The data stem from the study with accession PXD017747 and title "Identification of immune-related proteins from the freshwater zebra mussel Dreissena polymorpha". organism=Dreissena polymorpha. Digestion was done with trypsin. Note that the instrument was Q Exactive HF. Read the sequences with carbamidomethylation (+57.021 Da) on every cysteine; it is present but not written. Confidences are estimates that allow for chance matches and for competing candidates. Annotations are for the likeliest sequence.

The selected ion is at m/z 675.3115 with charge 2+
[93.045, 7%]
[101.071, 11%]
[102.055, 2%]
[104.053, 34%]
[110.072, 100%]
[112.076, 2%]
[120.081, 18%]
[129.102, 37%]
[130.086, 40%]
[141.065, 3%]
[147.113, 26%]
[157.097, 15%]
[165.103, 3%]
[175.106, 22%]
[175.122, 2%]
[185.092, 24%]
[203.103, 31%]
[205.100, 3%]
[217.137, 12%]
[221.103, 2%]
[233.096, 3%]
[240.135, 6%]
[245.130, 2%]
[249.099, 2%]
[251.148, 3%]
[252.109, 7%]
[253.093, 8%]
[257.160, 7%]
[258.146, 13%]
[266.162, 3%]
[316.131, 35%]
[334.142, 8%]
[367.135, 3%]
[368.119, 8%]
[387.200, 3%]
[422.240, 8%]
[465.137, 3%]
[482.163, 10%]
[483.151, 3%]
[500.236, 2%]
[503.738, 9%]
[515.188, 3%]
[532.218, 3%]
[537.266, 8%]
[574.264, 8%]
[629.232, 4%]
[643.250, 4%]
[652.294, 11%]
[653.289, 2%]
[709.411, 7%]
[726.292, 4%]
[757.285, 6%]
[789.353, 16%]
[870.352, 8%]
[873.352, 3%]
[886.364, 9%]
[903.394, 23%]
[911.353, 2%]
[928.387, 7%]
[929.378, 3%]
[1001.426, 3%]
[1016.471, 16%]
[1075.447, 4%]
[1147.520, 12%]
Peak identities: {"147.11": "y1+ +K", "422.24": "y3+ +FQ", "537.27": "y4+ +D", "652.29": "y5+ +D", "789.35": "y6+ +H", "903.39": "y7+ +N", "1016.47": "y8+ +I", "1147.52": "y9+ +M", "574.26": "y9++", "203.10": "b2+ +TT", "334.14": "b3+ +M", "928.39": "b8+", "1075.45": "b9+ +F", "129.10": "y1-H2O+", "130.09": "y1-NH3+", "257.16": "y2-H2O+", "258.15": "y2-NH3+", "886.36": "y7-NH3+", "185.09": "b2-H2O+", "316.13": "b3-H2O+", "911.35": "b8-NH3+", "175.11": "a2+", "205.10": "internal-TM-CO", "217.14": "internal-MI-CO", "233.10": "internal-TM", "245.13": "internal-MI", "252.11": "internal-NH", "253.09": "internal-HD", "367.14": "internal-NHD", "368.12": "internal-HDD", "482.16": "internal-NHDD", "515.19": "internal-HDDF", "101.07": "imm Q", "104.05": "imm M", "110.07": "imm H", "120.08": "imm F"}
Sequence: TTMINHDDFQK, very high, 99%
PTMs: none
Chemical formula: C57H88N16O20S
Theoretical neutral mass: 1348.6082 Da
Mass error: +0.2 ppm
Cleavages seen: 9 of 10
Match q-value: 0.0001
Order not shown by the fragments: none